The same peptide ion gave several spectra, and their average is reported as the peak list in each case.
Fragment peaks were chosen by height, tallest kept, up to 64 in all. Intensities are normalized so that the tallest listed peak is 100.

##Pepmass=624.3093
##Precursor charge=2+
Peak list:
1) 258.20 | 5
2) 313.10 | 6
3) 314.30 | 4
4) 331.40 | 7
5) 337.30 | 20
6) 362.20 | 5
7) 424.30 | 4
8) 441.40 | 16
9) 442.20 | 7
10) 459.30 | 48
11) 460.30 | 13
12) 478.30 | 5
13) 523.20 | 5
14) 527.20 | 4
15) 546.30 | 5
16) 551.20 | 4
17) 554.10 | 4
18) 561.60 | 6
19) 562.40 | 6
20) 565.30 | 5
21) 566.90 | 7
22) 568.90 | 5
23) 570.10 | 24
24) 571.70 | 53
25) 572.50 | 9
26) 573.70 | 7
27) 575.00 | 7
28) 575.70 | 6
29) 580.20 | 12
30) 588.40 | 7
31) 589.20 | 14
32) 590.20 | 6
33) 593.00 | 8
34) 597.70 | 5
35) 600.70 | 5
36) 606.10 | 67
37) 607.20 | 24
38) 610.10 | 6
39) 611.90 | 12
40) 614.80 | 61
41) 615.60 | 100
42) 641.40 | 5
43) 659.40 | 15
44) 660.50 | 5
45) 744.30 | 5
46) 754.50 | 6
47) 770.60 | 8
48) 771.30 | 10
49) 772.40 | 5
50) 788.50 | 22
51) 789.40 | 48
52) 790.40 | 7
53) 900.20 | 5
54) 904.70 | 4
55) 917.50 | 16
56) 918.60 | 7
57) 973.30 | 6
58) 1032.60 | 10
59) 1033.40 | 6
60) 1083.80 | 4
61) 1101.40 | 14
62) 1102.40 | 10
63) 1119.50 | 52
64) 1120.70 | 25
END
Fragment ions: y3 +SQK 362.20, y4 +P 459.30, y6 +SL 659.40, y7 +E 788.50, y8 +E 917.50, y9 +D 1032.60, y10 +S 1119.50, b3 +KSD 331.40, b5 +EE 589.20, b7 +SL 789.40, b10 +PSQ 1101.40, y2-NH3 258.20, y4-H2O 441.40, y6-H2O 641.40, b3-H2O 313.10, b7-H2O or y7-NH3 771.30, parent-H2O^2 615.60, b5+i 590.20, y6+i 660.50, b7+i 790.40, y8+i 918.60, y9+i 1033.40, b10+i 1102.40, y10+i 1120.70
Best match: KSDEESLPSQK
Reliability: 99%
Next best: none close
Modifications: none
Formula: C51H86N14O22
Calculated monoisotopic mass: 1246.6041 Da
Bonds covered: 8 of 10
Protein match: Putative ribosome biogenesis protein C8F11.04 (SPAC8F11.04, Q9UT32)
Position in protein: 278-288
Taxon: Schizosaccharomyces pombe

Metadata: Taxon: Schizosaccharomyces pombe. Ion dissociation was performed by CID. The fragment scans are low resolution (about ±0.5 m/z).